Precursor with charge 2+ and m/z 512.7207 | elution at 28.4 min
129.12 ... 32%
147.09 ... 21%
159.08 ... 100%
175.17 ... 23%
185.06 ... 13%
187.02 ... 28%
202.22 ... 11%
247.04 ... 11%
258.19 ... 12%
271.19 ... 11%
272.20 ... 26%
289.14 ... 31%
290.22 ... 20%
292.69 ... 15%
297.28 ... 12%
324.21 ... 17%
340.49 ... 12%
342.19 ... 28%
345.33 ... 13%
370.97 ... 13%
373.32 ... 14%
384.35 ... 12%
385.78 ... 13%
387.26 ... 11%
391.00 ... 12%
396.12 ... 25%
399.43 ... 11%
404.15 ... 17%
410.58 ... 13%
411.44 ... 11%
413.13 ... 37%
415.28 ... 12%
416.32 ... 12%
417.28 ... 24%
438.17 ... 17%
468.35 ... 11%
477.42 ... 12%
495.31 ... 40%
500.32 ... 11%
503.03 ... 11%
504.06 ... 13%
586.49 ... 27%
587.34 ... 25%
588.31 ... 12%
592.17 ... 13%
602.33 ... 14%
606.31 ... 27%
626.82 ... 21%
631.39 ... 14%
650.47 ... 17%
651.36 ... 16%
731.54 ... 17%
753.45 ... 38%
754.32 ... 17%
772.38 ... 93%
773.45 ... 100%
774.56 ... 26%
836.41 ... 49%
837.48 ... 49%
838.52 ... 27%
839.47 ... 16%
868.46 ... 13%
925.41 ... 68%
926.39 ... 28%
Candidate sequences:
- VGDFSDDNR 0.99
Formula: C41H61N13O18 | Error: +1.1 ppm | Matched intensity: 23% | Cleavages seen: 7 of 8 | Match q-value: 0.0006 | Observed mass: 1023.427 Da | Order not fixed by the main ion series: S5-D6
Fragment ions:
129.12 ... 32% a2
147.09 ... 21% none
159.08 ... 100% none
175.17 ... 23% y1
185.06 ... 13% none
187.02 ... 28% none
202.22 ... 11% none
247.04 ... 11% none
258.19 ... 12% none
271.19 ... 11% y2-H2O
272.20 ... 26% b3
289.14 ... 31% y2
290.22 ... 20% none
292.69 ... 15% none
297.28 ... 12% none
324.21 ... 17% none
340.49 ... 12% none
342.19 ... 28% none
345.33 ... 13% none
370.97 ... 13% none
373.32 ... 14% none
384.35 ... 12% none
385.78 ... 13% none
387.26 ... 11% none
391.00 ... 12% none
396.12 ... 25% none
399.43 ... 11% none
404.15 ... 17% y3
410.58 ... 13% none
411.44 ... 11% none
413.13 ... 37% none
415.28 ... 12% none
416.32 ... 12% none
417.28 ... 24% none
438.17 ... 17% none
468.35 ... 11% none
477.42 ... 12% none
495.31 ... 40% none
500.32 ... 11% none
503.03 ... 11% none
504.06 ... 13% parent-H2O++
586.49 ... 27% none
587.34 ... 25% none
588.31 ... 12% none
592.17 ... 13% none
602.33 ... 14% none
606.31 ... 27% y5
626.82 ... 21% none
631.39 ... 14% none
650.47 ... 17% none
651.36 ... 16% none
731.54 ... 17% none
753.45 ... 38% y6
754.32 ... 17% y6 isotope
772.38 ... 93% none
773.45 ... 100% none
774.56 ... 26% none
836.41 ... 49% none
837.48 ... 49% none
838.52 ... 27% none
839.47 ... 16% none
868.46 ... 13% y7
925.41 ... 68% y8
926.39 ... 28% y8 isotope

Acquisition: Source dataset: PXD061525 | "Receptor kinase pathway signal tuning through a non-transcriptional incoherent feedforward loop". Biological source: Arabidopsis thaliana. Conditions of this sample: treatment: CLE45 peptide; material: roots; dose: 20 nM; time: 3 h treatment; extract: anti-GFP immunoprecipitate, gel lane 15-250 kDa. The enzyme used for digestion was trypsin. Data acquired on Orbitrap Fusion. The fragment scans are low resolution (about ±0.5 m/z).